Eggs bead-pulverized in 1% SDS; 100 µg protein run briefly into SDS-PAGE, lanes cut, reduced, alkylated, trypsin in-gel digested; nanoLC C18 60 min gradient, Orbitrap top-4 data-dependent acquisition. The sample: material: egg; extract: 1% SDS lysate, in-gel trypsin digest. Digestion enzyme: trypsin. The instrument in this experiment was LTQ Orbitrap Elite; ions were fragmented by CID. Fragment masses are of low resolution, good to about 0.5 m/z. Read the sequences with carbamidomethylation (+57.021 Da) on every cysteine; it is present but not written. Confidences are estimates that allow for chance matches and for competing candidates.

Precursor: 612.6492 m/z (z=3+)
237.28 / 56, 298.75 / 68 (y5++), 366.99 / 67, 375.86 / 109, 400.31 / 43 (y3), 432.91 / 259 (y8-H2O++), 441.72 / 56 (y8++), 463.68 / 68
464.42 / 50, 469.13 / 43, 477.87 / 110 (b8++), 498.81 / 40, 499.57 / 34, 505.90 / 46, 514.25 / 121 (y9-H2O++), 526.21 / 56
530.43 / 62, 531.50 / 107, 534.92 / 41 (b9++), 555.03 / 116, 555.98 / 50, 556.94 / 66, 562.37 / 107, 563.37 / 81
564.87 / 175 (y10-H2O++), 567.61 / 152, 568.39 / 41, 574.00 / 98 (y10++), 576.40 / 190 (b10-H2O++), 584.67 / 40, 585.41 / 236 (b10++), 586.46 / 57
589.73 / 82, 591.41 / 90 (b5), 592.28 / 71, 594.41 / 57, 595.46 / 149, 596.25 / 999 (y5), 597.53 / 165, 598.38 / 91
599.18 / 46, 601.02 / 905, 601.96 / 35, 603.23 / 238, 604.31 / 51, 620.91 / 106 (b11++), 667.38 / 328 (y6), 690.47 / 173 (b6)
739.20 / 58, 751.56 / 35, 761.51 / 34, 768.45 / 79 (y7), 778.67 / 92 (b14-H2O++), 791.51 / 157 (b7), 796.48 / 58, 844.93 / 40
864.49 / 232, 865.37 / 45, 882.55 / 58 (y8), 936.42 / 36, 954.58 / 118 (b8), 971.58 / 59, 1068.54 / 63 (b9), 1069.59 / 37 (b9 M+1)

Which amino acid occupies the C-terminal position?
D, that is, aspartate.

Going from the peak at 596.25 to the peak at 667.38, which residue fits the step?
Difference 71.13, in line with alanine (A) (residue mass 71.04).

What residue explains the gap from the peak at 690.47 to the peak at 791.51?
The step is 101.04; threonine (T) has residue mass 101.05 and matches it.

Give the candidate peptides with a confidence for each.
{"ILNHLVTYNTAPVHED": "confident, 99%"}

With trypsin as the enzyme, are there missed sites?
Missed sites: 0.

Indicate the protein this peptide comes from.
Vitellogenin (vtg1, Q92093), residues 313 to 328 (shared; other genes: 42).

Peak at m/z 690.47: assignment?
The m/z 690.47 peak is b6, meaning the first 6 residues (ILNHLV), charge 1+.

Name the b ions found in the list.
b5, b6, b7, b8, b9, b10 and b11.